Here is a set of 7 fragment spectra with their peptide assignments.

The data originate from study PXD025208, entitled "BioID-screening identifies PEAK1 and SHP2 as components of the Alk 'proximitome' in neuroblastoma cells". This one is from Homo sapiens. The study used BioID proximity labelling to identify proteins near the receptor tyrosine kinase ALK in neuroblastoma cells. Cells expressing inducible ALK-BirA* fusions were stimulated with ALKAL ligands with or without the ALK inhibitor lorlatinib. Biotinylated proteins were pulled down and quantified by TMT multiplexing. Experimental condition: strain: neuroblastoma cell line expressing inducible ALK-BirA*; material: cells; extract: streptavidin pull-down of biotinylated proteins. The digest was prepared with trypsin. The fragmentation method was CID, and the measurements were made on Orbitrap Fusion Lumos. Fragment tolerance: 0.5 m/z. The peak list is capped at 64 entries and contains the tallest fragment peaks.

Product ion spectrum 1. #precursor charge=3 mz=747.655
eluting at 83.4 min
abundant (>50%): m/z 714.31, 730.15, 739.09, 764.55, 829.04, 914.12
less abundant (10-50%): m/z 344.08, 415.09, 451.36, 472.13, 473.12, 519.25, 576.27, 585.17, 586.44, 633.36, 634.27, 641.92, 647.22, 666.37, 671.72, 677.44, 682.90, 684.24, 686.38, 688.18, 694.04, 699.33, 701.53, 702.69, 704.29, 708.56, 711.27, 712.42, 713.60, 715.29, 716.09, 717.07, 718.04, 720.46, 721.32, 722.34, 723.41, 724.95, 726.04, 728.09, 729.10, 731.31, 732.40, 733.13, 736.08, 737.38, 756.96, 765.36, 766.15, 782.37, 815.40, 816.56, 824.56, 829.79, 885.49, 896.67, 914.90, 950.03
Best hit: (ac)-ADDAGLETPLC(mmts)SEQFGSGEAR
How sure: high, 90%
Other candidates: none found
Explained intensity: 36%
Backbone bonds with an ion: 9 of 20
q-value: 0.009
Neutral mass: 2239.943 Da
Order not fixed by the main ion series: A1-D3, P9-Q14, S17-R21
Identified fragments: b(3) 344.08; b(4) 415.09; b(5) 472.13; b(5) isotope 473.12; y(5) 519.25; y(6) 576.27; b(6) 585.17; b(7) 714.31; b(7) isotope 715.29; y(7) 723.41; y(14)++ 764.55; b(8) 815.40; y(15)++ 829.04; y(16)++ 885.49; y(17)++ 914.12

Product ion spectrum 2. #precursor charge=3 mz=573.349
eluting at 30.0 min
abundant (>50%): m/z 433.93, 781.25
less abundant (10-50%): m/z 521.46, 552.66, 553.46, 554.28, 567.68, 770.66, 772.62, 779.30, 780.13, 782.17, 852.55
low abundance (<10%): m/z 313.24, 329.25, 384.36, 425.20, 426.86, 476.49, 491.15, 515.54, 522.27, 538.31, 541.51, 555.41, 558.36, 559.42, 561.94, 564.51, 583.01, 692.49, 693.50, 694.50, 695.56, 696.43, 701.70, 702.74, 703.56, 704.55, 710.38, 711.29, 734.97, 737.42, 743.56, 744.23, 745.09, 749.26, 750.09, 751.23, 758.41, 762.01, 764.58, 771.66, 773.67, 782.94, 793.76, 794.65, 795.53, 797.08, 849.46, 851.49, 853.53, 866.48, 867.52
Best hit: (tmtpro)-K(tmtpro)DVGRPQPGR
How sure: very high, 99%
Other candidates: none found
Explained intensity: 34%
Backbone bonds with an ion: 6 of 9
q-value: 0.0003
Neutral mass: 1717.025 Da
Order not fixed by the main ion series: K1-D2, P6-Q7, P8-G9
Identified fragments: y(3) 329.25; y(7)++ 384.36; b(2)++ 426.86; y(8)++ 433.93; prec-H2O+++ 567.68; b(5)++ 583.01; b(7)++ 695.56; y(6) 710.38; y(6) isotope 711.29; b(9)++ 772.62; b(2) 852.55; b(2) isotope 853.53; y(8) 866.48; y(8) isotope 867.52

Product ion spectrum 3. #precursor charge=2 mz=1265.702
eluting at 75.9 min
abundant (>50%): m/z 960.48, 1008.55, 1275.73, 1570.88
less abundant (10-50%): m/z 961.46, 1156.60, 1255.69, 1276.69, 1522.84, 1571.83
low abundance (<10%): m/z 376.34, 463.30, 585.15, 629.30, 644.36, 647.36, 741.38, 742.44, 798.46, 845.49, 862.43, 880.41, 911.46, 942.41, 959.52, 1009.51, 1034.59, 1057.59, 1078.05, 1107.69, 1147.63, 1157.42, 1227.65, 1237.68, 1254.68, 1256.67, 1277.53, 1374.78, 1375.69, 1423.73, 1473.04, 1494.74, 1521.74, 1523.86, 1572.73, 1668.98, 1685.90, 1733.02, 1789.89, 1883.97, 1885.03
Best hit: (tmtpro)-ASPSPTDPVVPAVPIGPPPAGFR
How sure: very high, 99%
Other candidates: none found
Explained intensity: 95%
Backbone bonds with an ion: 14 of 22
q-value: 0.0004
Neutral mass: 2529.389 Da
Order not fixed by the main ion series: P3-S4, P5-T6, P11-A12, P18-R23
Identified fragments: b(1) 376.34; b(2) 463.30; y(6) 644.36; b(4) 647.36; y(7) 741.38; y(7) isotope 742.44; y(8) 798.46; b(6) 845.49; y(9) 911.46; b(7)-H2O 942.41; b(7) 960.48; b(7) isotope 961.46; y(10) 1008.55; y(10) isotope 1009.51; y(21)++ 1034.59; b(8) 1057.59; y(11) 1107.69; b(9) 1156.60; b(9) isotope 1157.42; a(10) 1227.65; b(10)-H2O 1237.68; b(10) 1255.69; y(13) 1275.73; y(13) isotope 1276.69; y(14) 1374.78; y(14) isotope 1375.69; b(12) 1423.73; b(13) 1522.84; b(13) isotope 1523.86; y(16) 1570.88; y(16) isotope 1571.83; y(17) 1685.90; b(15) 1733.02; y(19) 1883.97; y(19) isotope 1885.03

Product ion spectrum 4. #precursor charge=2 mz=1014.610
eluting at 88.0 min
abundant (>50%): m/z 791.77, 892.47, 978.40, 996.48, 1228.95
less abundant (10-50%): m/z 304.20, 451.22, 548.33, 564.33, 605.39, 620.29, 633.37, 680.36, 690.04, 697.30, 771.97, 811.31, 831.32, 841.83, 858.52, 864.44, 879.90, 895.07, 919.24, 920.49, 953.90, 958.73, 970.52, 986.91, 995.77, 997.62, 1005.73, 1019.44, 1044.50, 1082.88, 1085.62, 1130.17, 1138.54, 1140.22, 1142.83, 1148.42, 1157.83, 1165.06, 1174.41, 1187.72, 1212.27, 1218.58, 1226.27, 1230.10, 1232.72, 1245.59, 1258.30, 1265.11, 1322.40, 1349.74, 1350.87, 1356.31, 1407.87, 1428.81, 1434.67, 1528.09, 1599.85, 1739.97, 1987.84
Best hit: (tmtpro)-FILLELMAGGDLK(tmtpro)
How sure: high, 90%
Other candidates: none found
Explained intensity: 13%
Backbone bonds with an ion: 7 of 12
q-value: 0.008
Neutral mass: 2027.205 Da
Order not fixed by the main ion series: F1-L4, A8-G10
Identified fragments: y(1) 451.22; y(2) 564.33; b(4) 791.77; y(6) 864.44; b(5) 920.49; y(7) 995.77; prec-H2O++ 1005.73; b(10) 1349.74

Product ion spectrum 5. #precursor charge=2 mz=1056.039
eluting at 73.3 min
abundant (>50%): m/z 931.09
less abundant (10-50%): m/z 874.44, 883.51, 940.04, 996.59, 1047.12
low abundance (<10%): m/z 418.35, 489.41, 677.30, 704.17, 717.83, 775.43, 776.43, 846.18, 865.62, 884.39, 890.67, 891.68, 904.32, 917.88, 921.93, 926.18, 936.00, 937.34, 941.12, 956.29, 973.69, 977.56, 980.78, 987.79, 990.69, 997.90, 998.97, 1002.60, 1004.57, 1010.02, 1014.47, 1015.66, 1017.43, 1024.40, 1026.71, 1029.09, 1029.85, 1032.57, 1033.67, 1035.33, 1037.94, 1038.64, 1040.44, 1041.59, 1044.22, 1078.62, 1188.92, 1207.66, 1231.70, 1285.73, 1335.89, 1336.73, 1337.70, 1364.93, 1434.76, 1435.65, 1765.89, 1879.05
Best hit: (tmtpro)-LASQADSTEQVDDTILT
How sure: high, 90%
Other candidates: none found
Explained intensity: 17%
Backbone bonds with an ion: 11 of 16
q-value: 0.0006
Neutral mass: 2110.063 Da
Order not fixed by the main ion series: S3-A5, D12-T14, L16-T17
Identified fragments: b(1) 418.35; b(2) 489.41; y(6) 677.30; b(5) 775.43; b(6) 890.67; b(6) isotope 891.68; b(7) 977.56; y(9) 1033.67; prec-H2O++ 1047.12; b(8) 1078.62; b(9) 1207.66; b(10) 1335.89; b(11) 1434.76; b(11) isotope 1435.65; b(14) 1765.89; b(15) 1879.05

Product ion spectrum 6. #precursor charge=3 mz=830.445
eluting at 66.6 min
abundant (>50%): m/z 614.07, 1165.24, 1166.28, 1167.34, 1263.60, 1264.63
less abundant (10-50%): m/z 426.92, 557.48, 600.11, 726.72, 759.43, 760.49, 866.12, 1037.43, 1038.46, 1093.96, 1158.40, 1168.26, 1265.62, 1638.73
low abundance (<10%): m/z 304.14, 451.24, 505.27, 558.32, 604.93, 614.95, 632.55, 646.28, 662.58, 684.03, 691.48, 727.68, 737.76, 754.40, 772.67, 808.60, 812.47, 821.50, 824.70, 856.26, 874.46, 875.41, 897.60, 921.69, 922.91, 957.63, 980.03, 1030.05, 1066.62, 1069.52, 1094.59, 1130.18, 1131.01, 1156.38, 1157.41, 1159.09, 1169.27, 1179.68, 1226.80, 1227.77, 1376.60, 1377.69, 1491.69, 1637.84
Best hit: (tmtpro)-K(tmtpro)DFNLPEYDLNVEER
How sure: very high, 99%
Other candidates: none found
Explained intensity: 53%
Backbone bonds with an ion: 10 of 14
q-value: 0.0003
Neutral mass: 2488.313 Da
Order not fixed by the main ion series: K1-D2, F3-N4, N11-E13
Identified fragments: y(2) 304.14; b(2)++ 426.92; b(4)++ 557.48; b(5)++ 614.07; y(10)++ 632.55; y(5) 646.28; b(6)++ 662.58; b(7)++ 726.72; y(6) 759.43; y(6) isotope 760.49; b(8)++ 808.60; b(9)++ 866.12; y(7) 874.46; y(7) isotope 875.41; y(8) 1037.43; y(8) isotope 1038.46; b(13)++ 1093.96; b(14)++ 1158.40; b(5) 1226.80; b(5) isotope 1227.77; y(10) 1263.60; y(10) isotope 1264.63; y(11) 1376.60; y(11) isotope 1377.69; y(13) 1637.84

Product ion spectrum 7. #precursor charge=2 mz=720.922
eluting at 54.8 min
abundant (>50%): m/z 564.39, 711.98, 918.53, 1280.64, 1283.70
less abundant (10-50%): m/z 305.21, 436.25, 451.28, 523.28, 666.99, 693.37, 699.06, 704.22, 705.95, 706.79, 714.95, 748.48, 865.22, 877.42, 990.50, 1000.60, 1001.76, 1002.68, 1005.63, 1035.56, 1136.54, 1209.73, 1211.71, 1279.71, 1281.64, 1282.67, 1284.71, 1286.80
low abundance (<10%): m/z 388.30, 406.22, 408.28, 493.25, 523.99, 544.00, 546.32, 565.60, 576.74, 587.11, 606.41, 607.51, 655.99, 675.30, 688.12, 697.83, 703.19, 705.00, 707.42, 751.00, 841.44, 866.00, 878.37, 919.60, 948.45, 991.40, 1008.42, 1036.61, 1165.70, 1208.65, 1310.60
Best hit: (tmtpro)-MSPQELK(tmtpro)
How sure: high, 95%
Other candidates: none found
Explained intensity: 39%
Backbone bonds with an ion: 5 of 6
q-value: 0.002
Neutral mass: 1439.829 Da
Order not fixed by the main ion series: P3-Q4
Identified fragments: a(1) 408.28; b(1) 436.25; y(1) 451.28; b(2) 523.28; y(2)-H2O 546.32; y(2) 564.39; y(3) 693.37; prec-H2O++ 711.98; b(4) 748.48; b(5) 877.42; b(5) isotope 878.37; y(5) 918.53; y(5) isotope 919.60; b(6) 990.50; b(6) isotope 991.40; y(6) 1005.63